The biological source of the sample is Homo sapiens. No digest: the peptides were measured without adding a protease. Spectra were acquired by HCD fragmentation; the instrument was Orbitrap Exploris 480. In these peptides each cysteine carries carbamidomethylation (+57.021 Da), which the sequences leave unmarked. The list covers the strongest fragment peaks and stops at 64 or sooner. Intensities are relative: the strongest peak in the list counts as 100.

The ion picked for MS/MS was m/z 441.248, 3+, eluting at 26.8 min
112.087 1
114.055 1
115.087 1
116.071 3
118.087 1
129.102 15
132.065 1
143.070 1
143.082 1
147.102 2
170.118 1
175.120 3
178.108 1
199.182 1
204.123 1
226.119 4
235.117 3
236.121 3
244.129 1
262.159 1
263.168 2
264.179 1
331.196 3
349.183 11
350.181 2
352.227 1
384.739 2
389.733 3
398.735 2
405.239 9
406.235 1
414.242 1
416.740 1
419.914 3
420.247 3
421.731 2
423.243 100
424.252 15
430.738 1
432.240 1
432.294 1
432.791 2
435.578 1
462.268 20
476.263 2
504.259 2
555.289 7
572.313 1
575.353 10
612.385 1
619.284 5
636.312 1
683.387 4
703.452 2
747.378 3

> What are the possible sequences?
RTM[Oxidation]VDKLLSSR 0.99

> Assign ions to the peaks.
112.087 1 R-NH3 immonium
114.055 1 ?
115.087 1 ?
116.071 3 ?
118.087 1 ?
129.102 15 ?
132.065 1 ?
143.070 1 ?
143.082 1 ?
147.102 2 ?
170.118 1 ?
175.120 3 y1
178.108 1 ?
199.182 1 ?
204.123 1 ?
226.119 4 ?
235.117 3 ?
236.121 3 ?
244.129 1 ?
262.159 1 ?
263.168 2 ?
264.179 1 ?
331.196 3 ?
349.183 11 y3
350.181 2 ?
352.227 1 y6++
384.739 2 ?
389.733 3 ?
398.735 2 ?
405.239 9 ?
406.235 1 ?
414.242 1 ?
416.740 1 ?
419.914 3 precursor-CH4SO+++
420.247 3 precursor-CH4SO+++ 13C
421.731 2 b7-H2O++
423.243 100 ?
424.252 15 ?
430.738 1 b7++
432.240 1 ?
432.294 1 ?
432.791 2 ?
435.578 1 precursor-NH3+++
462.268 20 y4
476.263 2 a4
504.259 2 b4
555.289 7 b5-CH4SO
572.313 1 ?
575.353 10 y5
612.385 1 ?
619.284 5 b5
636.312 1 ?
683.387 4 b6-CH4SO
703.452 2 y6
747.378 3 b6

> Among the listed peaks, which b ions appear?
b4, b5, b6 and b7.